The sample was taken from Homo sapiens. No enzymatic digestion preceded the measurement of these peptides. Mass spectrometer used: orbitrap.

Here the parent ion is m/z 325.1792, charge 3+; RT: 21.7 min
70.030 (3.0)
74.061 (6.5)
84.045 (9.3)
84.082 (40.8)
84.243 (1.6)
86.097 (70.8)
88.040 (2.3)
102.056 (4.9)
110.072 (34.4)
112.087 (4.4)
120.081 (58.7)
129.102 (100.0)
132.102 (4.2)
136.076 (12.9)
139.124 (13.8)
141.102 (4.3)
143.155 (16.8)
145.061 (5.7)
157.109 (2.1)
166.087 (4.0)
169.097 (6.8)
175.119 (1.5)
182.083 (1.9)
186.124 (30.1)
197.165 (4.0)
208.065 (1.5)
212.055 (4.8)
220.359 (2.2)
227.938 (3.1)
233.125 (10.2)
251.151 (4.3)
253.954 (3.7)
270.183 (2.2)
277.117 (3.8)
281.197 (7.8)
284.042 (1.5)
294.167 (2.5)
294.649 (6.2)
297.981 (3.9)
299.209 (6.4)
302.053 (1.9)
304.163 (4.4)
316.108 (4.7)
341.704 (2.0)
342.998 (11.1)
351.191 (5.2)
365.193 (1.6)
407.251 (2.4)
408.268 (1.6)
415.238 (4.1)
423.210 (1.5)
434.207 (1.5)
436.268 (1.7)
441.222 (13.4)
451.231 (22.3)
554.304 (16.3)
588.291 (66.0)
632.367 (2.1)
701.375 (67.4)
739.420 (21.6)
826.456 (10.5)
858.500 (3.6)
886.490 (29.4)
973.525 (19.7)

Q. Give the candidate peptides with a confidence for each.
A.
1. SGKLHREF, 0.99

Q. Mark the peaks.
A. 84.045 -> imm. E-H2O, 84.082 -> imm. K-NH3, 86.097 -> imm. L/I, 102.056 -> imm. E, 110.072 -> imm. H, 112.087 -> imm. R-NH3, 120.081 -> imm. F, 145.061 -> b2, 166.087 -> y1, 186.124 -> internal-GK, 251.151 -> internal-LH, 277.117 -> y2-H2O, 294.167 -> internal-HR, 294.649 -> y4 2+, 299.209 -> internal-GKL, 351.191 -> y5 2+, 407.251 -> internal-LHR, 415.238 -> y6 2+, 423.210 -> internal-HRE, 434.207 -> y3-NH3, 436.268 -> internal-GKLH, 451.231 -> y3, 588.291 -> y4, 701.375 -> y5, 886.490 -> y7, 973.525 -> precursor

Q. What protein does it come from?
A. Endoplasmic reticulum resident protein 44 (ERP44, Q9BS26), residues 353 to 360.

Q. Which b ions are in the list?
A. b2.